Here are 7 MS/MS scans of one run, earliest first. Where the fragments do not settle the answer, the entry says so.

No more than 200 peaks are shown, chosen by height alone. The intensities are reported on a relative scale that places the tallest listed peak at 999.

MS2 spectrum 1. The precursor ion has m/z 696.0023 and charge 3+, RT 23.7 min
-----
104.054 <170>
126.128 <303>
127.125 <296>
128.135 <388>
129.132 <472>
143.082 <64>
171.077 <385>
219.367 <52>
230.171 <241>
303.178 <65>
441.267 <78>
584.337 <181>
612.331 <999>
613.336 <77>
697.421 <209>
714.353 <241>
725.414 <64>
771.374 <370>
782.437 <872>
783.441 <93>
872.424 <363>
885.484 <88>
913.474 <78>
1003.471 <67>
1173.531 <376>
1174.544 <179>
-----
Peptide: (tmt)-GPGGNIGMPGM(ox)TGPQGEAGR
Match confidence: 75%
Next best: (tmt)-GPGGNIGMP(ox)GMTGPQGEAGR [10%]
The fragments leave the site open.
Neutral mass: 2084.985 Da
Assignments (best match):
| m/z | ion |
|---|---|
| 303.18 | y3 |
| 714.35 | y7 |
| 771.37 | y8 |
| 872.42 | y9 |
| 1173.53 | y12 |
| 441.27 | b3 |
| 612.33 | b5 |
| 725.41 | b6 |
| 782.44 | b7 |
| 913.47 | b8 |
| 584.34 | a5 |
| 697.42 | a6 |
| 885.48 | a8 |
| 104.05 | imm M |
| 230.17 | tag ion |
| 126.13 | tag reporter |
| 127.13 | tag reporter |
| 128.14 | tag reporter |
| 129.13 | tag reporter |
| 613.34 | b5+i |
| 783.44 | b7+i |
| 1174.54 | y12+i |

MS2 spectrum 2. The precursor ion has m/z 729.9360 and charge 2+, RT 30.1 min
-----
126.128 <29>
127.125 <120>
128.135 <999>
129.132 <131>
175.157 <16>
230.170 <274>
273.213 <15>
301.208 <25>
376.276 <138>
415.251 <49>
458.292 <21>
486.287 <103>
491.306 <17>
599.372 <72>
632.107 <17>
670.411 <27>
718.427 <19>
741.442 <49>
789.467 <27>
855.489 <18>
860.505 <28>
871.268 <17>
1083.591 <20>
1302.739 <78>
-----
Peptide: (tmt)-ANALAANLDK(tmt)
Match confidence: 99%
Next best: none close
Formula: C58[13C]8H113N15[15N]2O19
Intensity explained: 94%
Neutral mass: 1457.857 Da
Assignments:
| m/z | ion |
|---|---|
| 376.28 | y1 |
| 491.31 | y2 |
| 718.43 | y4 |
| 789.47 | y5 |
| 860.51 | y6 |
| 301.21 | b1 |
| 415.25 | b2 |
| 486.29 | b3 |
| 599.37 | b4 |
| 670.41 | b5 |
| 741.44 | b6 |
| 855.49 | b7 |
| 1083.59 | b9 |
| 273.21 | a1 |
| 458.29 | a3 |
| 230.17 | tag ion |
| 126.13 | tag reporter |
| 127.13 | tag reporter |
| 128.14 | tag reporter |
| 129.13 | tag reporter |

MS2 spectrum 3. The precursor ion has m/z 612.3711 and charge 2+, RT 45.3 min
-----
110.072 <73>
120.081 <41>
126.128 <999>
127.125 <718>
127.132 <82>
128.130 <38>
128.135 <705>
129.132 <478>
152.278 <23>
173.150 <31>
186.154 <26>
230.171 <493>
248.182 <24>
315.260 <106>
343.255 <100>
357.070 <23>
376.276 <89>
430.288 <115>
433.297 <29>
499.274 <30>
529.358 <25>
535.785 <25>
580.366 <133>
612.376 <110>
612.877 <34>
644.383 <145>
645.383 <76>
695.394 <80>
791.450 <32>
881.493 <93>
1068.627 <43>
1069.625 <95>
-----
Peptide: (tmt)-LSVDFGK(tmt)
Match confidence: 99%
Next best: none close
Formula: C51[13C]8H96N10[15N]2O15
Intensity explained: 92%
Neutral mass: 1222.728 Da
Assignments:
| m/z | ion |
|---|---|
| 376.28 | y1 |
| 433.30 | y2 |
| 580.37 | y3 |
| 695.39 | y4 |
| 881.49 | y6 |
| 343.26 | b1 |
| 430.29 | b2 |
| 529.36 | b3 |
| 644.38 | b4 |
| 791.45 | b5 |
| 315.26 | a1 |
| 612.38 | p(2+) |
| 120.08 | imm F |
| 230.17 | tag ion |
| 126.13 | tag reporter |
| 127.13 | tag reporter |
| 127.13 | tag reporter |
| 128.13 | tag reporter |
| 128.14 | tag reporter |
| 129.13 | tag reporter |
| 612.88 | p(2+)+i |
| 645.38 | b4+i |

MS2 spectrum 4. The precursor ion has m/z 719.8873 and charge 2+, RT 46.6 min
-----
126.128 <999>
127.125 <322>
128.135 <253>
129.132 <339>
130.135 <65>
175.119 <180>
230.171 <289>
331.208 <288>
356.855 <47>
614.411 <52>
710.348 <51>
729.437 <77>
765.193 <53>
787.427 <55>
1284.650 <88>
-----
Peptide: (tmt)-ASILDYTDGVR
Match confidence: 90%
Next best: none close
Formula: C60[13C]4H104N15[15N]O21
Intensity explained: 92%
Neutral mass: 1437.760 Da
Assignments:
| m/z | ion |
|---|---|
| 175.12 | y1 |
| 331.21 | y3 |
| 710.35 | y6 |
| 614.41 | b4 |
| 729.44 | b5 |
| 230.17 | tag ion |
| 126.13 | tag reporter |
| 127.13 | tag reporter |
| 128.14 | tag reporter |
| 129.13 | tag reporter |
| 130.14 | tag reporter |

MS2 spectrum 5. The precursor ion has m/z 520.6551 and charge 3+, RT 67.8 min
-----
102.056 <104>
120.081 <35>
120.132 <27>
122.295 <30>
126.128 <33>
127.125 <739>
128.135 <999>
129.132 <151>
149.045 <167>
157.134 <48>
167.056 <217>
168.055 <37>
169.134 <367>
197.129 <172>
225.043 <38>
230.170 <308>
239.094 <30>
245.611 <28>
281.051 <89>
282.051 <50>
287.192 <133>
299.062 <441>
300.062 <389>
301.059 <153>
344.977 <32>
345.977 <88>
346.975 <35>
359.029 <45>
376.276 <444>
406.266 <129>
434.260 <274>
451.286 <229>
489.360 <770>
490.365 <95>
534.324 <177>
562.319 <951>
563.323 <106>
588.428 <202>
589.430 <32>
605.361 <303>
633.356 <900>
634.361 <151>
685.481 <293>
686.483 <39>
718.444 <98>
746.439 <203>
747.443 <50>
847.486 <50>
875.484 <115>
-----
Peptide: (tmt)-GFQALEPVLK(tmt)
Match confidence: 99%
Next best: none close
Formula: C68[13C]8H124N14[15N]2O18
Intensity explained: 79%
Neutral mass: 1558.943 Da
Assignments:
| m/z | ion |
|---|---|
| 376.28 | y1 |
| 489.36 | y2 |
| 588.43 | y3 |
| 685.48 | y4 |
| 287.19 | b1 |
| 434.26 | b2 |
| 562.32 | b3 |
| 633.36 | b4 |
| 746.44 | b5 |
| 875.48 | b6 |
| 406.27 | a2 |
| 534.32 | a3 |
| 605.36 | a4 |
| 718.44 | a5 |
| 847.49 | a6 |
| 169.13 | int PV-CO |
| 197.13 | int PV |
| 102.06 | imm E |
| 120.08 | imm F |
| 230.17 | tag ion |
| 126.13 | tag reporter |
| 127.13 | tag reporter |
| 128.14 | tag reporter |
| 129.13 | tag reporter |
| 490.37 | y2+i |
| 563.32 | b3+i |
| 589.43 | y3+i |
| 634.36 | b4+i |
| 686.48 | y4+i |
| 747.44 | b5+i |

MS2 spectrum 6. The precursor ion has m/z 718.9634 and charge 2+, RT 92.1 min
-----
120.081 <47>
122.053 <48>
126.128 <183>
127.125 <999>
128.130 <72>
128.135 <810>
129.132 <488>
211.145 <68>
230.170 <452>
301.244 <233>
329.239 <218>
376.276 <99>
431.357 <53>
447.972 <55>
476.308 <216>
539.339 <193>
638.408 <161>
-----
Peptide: (tmt)-VFPIIVYK(tmt)
Match confidence: 99%
Next best: none close
Formula: C67[13C]8H119N11[15N]2O14
Intensity explained: 96%
Neutral mass: 1435.912 Da
Assignments:
| m/z | ion |
|---|---|
| 376.28 | y1 |
| 539.34 | y2 |
| 638.41 | y3 |
| 329.24 | b1 |
| 476.31 | b2 |
| 301.24 | a1 |
| 211.15 | int PI |
| 120.08 | imm F |
| 230.17 | tag ion |
| 126.13 | tag reporter |
| 127.13 | tag reporter |
| 128.13 | tag reporter |
| 128.14 | tag reporter |
| 129.13 | tag reporter |

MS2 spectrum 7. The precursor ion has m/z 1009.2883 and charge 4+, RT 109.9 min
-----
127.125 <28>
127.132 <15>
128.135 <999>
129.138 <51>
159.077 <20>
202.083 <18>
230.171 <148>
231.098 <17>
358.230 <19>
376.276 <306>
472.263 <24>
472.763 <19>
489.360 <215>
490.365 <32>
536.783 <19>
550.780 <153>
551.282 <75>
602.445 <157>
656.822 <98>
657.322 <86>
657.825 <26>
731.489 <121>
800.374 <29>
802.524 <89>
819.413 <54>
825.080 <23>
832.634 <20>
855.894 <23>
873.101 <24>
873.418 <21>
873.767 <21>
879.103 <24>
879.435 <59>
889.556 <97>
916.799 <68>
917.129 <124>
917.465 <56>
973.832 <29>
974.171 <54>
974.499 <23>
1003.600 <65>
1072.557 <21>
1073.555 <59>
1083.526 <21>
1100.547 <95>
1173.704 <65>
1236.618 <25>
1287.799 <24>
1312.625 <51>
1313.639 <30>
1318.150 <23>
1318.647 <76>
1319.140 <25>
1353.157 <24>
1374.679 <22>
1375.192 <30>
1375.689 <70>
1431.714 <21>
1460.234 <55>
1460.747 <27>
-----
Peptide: (tmt)-QREEQAEPDGTEEADK(tmt)ISYLLGLNSAELLK(tmt)
Match confidence: 99%
Next best: none close
Formula: C167[13C]12H292N41[15N]3O60
Intensity explained: 85%
Neutral mass: 4033.124 Da
Assignments:
| m/z | ion |
|---|---|
| 376.28 | y1 |
| 489.36 | y2 |
| 602.45 | y3 |
| 731.49 | y4 |
| 802.52 | y5 |
| 889.56 | y6 |
| 1003.60 | y7 |
| 1173.70 | y9 |
| 358.23 | b1 |
| 1100.55 | b7 |
| 550.78 | b7(2+) |
| 1312.63 | b9 |
| 656.82 | b9(2+) |
| 800.37 | b12(2+) |
| 1236.62 | b18(2+) |
| 1318.15 | b19(2+) |
| 879.10 | b19(3+) |
| 1374.68 | b20(2+) |
| 916.80 | b20(3+) |
| 1083.53 | b7-NH3 |
| 855.89 | b13-H2O(2+) |
| 1072.56 | a7 |
| 159.08 | int GT |
| 202.08 | int NS |
| 231.10 | int TE |
| 230.17 | tag ion |
| 127.13 | tag reporter |
| 127.13 | tag reporter |
| 128.14 | tag reporter |
| 129.14 | tag reporter |
| 490.37 | y2+i |
| 551.28 | b7(2+)+i |
| 657.32 | b9(2+)+i |
| 657.83 | b9(2+)+2i |
| 879.44 | b19(3+)+i |
| 917.13 | b20(3+)+i |
| 917.47 | b20(3+)+2i |
| 1313.64 | b9+i |
| 1375.19 | b20(2+)+i |
| 1375.69 | b20(2+)+2i |

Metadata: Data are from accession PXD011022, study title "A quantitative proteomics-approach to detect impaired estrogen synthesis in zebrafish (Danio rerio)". Taxon: Danio rerio. Sample details: material: liver; time: 21 days exposure. The protease used was trypsin. Instrument: Q Exactive.